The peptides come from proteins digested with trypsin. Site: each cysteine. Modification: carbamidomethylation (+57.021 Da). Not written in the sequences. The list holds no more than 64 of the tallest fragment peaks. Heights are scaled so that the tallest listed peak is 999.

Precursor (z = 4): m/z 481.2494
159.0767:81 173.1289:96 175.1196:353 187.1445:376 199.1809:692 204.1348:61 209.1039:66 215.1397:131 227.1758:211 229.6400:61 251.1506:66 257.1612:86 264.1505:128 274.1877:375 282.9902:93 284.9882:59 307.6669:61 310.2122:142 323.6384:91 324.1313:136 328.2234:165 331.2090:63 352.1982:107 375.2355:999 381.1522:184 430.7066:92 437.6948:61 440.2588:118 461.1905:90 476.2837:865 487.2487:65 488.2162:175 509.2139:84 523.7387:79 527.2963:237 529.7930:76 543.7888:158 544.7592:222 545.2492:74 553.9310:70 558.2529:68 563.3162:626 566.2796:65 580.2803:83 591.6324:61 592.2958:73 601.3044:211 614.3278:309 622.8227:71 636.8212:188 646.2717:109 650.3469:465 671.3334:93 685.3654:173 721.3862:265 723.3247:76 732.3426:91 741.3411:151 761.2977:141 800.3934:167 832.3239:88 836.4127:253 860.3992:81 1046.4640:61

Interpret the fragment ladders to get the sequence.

At charge 4+, a precursor m/z of 481.2494 gives a neutral mass of 1920.968 Da.

y ions in order from the C-terminus, measured from water plus a proton (19.018):
y1 175.1196: +156.1018 = R
y2 274.1877: +99.0681 = V
y3 375.2355: +101.0478 = T
y4 476.2837: +101.0482 = T
y5 563.3162: +87.0325 = S
y6 650.3469: +87.0307 = S
y7 721.3862: +71.0393 = A
y8 836.4127: +115.0265 = tentatively D
The gap from the last y ion to the whole peptide (MH+) is 1085.56, which corresponds to unidentified residues

b fragments, read from the N-terminus, starting with one proton (1.007):
b2 227.1758: +226.1685 = tentatively L/I + L/I
b3 328.2234: +101.0476 = T

b 328.2234 plus y 836.4127 differs from the neutral mass plus two protons by 758.35 = unidentified residues

The steps fix <226.1685>T<758.35><115.0265>ASSTTVR, where a mass stands for residues that they leave open.

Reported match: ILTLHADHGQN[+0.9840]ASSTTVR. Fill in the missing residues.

The gap of 226.1685 is IL, calculated 226.168.
The gap of 758.35 is LHADHGQ, calculated 758.346.
The gap of 115.0265 is N[+0.9840], calculated 115.027.
Peptide mass: 1920.965 Da (calculated).

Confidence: almost certain
Peak labels: int. AS (159.0767) | y1 (175.1196) | int. LT-CO (187.1445) | a2 (199.1809) | int. HA (209.1039) | int. LT (215.1397) | b2 (227.1758) | y4-H2O++ (229.6400) | int. LH (251.1506) | y2-NH3 (257.1612) | y2 (274.1877) | b3-H2O (310.2122) | int. HAD (324.1313) | b3 (328.2234) | int. TLH (352.1982) | y3 (375.2355) | int. ADHG (381.1522) | int. HADH (461.1905) | y4 (476.2837) | b10++ (543.7888) | y5 (563.3162) | b11-H2O++ (592.2958) | b11++ (601.3044) | b12++ (636.8212) | y6 (650.3469) | b13-H2O++ (671.3334) | y7 (721.3862) | y14-H2O++ (732.3426) | y14++ (741.3411) | y8 (836.4127)